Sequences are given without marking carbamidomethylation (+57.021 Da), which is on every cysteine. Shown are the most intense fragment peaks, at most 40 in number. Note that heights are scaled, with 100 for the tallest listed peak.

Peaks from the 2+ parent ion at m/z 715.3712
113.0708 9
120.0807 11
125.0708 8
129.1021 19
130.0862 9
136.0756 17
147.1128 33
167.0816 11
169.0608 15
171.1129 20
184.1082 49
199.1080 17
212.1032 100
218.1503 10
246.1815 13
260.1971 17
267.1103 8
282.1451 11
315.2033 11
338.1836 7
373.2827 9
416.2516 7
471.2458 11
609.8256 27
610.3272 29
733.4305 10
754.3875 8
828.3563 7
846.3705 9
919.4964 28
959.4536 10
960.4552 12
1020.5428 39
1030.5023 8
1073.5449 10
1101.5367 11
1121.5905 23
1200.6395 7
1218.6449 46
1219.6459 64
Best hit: (+26)-ANPTTGECSLLIK, 80%
Assigned peaks: 212.1032 -> b2, 1219.6459 -> y11 M+1, 184.1082 -> a2, 1218.6449 -> y11, 1020.5428 -> y9, 147.1128 -> y1, 610.3272 -> y11 2+ M+1, 919.4964 -> y8, 609.8256 -> y11 2+, 1121.5905 -> y10, 171.1129 -> PT-CO internal, 129.1021 -> y1-H2O, 260.1971 -> y2, 199.1080 -> PT internal, 733.4305 -> y6, 130.0862 -> y1-NH3, 373.2827 -> y3, 1200.6395 -> y11-H2O

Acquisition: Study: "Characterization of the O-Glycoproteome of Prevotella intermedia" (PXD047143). This one is from Prevotella intermedia ATCC 25611 = DSM 20706. Recorded for this sample: strain: ATCC 25611. The proteins had been digested by trypsin. The instrument in this experiment was Orbitrap Fusion Lumos.